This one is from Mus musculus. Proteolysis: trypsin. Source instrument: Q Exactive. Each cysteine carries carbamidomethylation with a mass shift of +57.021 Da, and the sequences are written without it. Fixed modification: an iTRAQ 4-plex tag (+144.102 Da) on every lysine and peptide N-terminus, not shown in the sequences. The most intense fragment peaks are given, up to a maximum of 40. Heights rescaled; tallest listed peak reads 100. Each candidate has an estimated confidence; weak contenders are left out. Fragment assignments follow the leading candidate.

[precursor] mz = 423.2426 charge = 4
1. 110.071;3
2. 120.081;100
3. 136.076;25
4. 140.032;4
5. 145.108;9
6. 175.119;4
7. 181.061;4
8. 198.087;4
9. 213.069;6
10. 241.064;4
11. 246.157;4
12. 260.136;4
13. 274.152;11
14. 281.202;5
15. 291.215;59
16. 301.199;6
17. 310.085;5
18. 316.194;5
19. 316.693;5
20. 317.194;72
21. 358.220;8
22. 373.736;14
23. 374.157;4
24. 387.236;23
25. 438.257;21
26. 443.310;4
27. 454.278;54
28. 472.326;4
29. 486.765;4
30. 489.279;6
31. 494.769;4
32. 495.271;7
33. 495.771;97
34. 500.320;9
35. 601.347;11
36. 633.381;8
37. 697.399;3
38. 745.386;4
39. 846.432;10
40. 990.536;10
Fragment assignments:
m/z 291.215: y1 +K
m/z 454.278: y2 +Y
m/z 601.347: y3 +F
m/z 246.157: b1 +T
m/z 633.381: b3 +KD
m/z 317.194: b3^2
m/z 373.736: b4^2 +I
m/z 438.257: b5^2 +E
m/z 990.536: b6 +D
m/z 495.771: b6^2
m/z 486.765: b6-H2O^2
m/z 120.081: Imm-F
m/z 136.076: Imm-Y
m/z 145.108: whole tag
Match: TKDIEDVFYK
Confidence: 99%
Also possible: none
Modified residues: only the fixed ones
Precursor error: +3.7 ppm
Protein match: Serine/arginine-rich splicing factor 1 (Srsf1, Q6PDM2)
Protein positions: 29-38
Organism: Mus musculus
Order not fixed by the main ion series: K2-D3